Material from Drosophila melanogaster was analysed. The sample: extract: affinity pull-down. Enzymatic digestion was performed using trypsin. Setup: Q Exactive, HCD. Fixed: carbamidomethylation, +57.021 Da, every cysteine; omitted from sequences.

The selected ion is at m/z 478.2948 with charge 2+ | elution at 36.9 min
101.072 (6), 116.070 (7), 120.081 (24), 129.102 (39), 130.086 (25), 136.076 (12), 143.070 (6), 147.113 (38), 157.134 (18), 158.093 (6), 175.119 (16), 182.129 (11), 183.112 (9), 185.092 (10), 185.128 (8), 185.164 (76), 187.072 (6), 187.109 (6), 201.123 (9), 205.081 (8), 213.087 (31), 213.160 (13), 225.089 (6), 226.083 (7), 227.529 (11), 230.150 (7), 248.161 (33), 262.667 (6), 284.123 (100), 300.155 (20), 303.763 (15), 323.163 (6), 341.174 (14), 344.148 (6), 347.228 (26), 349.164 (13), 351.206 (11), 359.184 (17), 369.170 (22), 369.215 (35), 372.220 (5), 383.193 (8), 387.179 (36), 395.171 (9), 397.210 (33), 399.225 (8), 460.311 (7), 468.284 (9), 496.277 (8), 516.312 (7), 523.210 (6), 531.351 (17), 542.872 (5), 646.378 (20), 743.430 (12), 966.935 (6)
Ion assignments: y1+ at 147.11 | y2+ at 248.16 | y3+ at 347.23 | y4+ at 460.31 | y5+ at 531.35 | y6+ at 646.38 | y7+ at 743.43 | y7++ at 372.22 | b2+ at 213.16 | b5+ at 496.28 | y1-H2O+ at 129.10 | y1-NH3+ at 130.09 | y2-H2O+ at 230.15 | a2+ at 185.16 | a5+ at 468.28 | internal PDA at 284.12 | internal DAI at 300.16 | internal VPDA at 383.19 | internal PDAI at 397.21 | internal DAIV at 399.23
Rank 1: LVPDAIVTK
ID confidence: secure
PTMs: none; Precursor error: +0.1 ppm; Share of listed intensity explained: 54%; Cleavages seen: 7 of 8; Protein match: GTP:AMP phosphotransferase, mitochondrial (Ak3, Q9VGU6); Protein's organism: Drosophila melanogaster; Precursor neutral mass: 954.575 Da; Order taken from the database: L1-V2